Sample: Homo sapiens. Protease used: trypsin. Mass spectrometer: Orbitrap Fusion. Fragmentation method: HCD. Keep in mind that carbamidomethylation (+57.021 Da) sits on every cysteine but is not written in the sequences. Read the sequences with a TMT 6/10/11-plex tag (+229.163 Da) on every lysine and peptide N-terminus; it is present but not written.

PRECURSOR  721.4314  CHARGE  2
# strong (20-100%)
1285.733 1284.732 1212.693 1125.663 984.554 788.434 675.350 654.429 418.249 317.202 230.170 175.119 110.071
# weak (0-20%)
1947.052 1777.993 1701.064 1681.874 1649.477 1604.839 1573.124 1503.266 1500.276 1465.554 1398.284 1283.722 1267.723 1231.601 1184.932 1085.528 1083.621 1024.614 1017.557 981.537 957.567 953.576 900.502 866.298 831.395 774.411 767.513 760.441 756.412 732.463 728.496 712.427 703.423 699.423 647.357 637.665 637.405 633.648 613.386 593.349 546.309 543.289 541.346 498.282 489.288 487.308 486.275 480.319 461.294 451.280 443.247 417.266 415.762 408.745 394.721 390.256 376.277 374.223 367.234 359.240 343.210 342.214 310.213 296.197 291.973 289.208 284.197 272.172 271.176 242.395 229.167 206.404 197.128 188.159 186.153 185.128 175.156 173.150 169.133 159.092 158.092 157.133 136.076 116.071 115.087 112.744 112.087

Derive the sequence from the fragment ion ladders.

The 2+ precursor ion, m/z 721.4314, has neutral mass 1440.848 Da.

Reading the y ions from the C-terminus, with water plus a proton (19.018) as the start:
y1 175.119: +156.101 = R
y3 359.240: +184.121 = maybe A + L/I; order not shown
y? 654.429: +295.189 = an unresolved gap
y? 767.513: +113.084 = L/I
y? 953.576: +186.063 = maybe W, or A + D, or E + G; order not shown
y? 1024.614: +71.038 = A
y? 1125.663: +101.049 = T
MH+ minus the last y ion: 316.19 = S with the terminal +229.16

b ions: N-terminus first, starting mass one proton (1.007):
b1 317.202: +316.195 = S with the terminal +229.16
b2 418.249: +101.047 = T
b3 489.288: +71.039 = A
b4 546.309: +57.021 = G
b5 675.350: +129.041 = E
b6 788.434: +113.084 = L/I
b8 984.554: +196.120 = maybe P + V; order not shown
b9 1083.621: +99.067 = V
Spacing between the final b ion and MH+ minus water: 340.22 = an unresolved gap

Partial sequence: STAGEL{196.120}V{184.121}R. Each L may be isoleucine.

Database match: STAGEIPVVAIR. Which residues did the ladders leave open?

196.120 = PV (calculated 196.121)
184.121 = AI (calculated 184.121)
Its calculated mass is 1440.850 Da, and the precursor gives 1440.848.

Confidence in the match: high, 99%
Labelled peaks:
- imm. R-NH3, 112.087
- y1-NH3+, 158.092
- y1+, 175.119
- intact tag, 230.170
- y2-NH3+, 271.176
- VAI internal, 284.197
- a1+, 289.208
- PVV internal, 296.197
- IPV internal, 310.213
- b1+, 317.202
- y3-NH3+, 342.214
- y3+, 359.240
- PVVA internal, 367.234
- a2+, 390.256
- b2+, 418.249
- a3+, 461.294
- PVVAI internal, 480.319
- b3+, 489.288
- b4+, 546.309
- y6-NH3+, 637.405
- a5+, 647.357
- y6+, 654.429
- b5+, 675.350
- prec-H2O++, 712.427
- a6+, 760.441
- y7+, 767.513
- b6+, 788.434
- y9+, 953.576
- b8+, 984.554
- y10+, 1024.614
- b9+, 1083.621
- y11+, 1125.663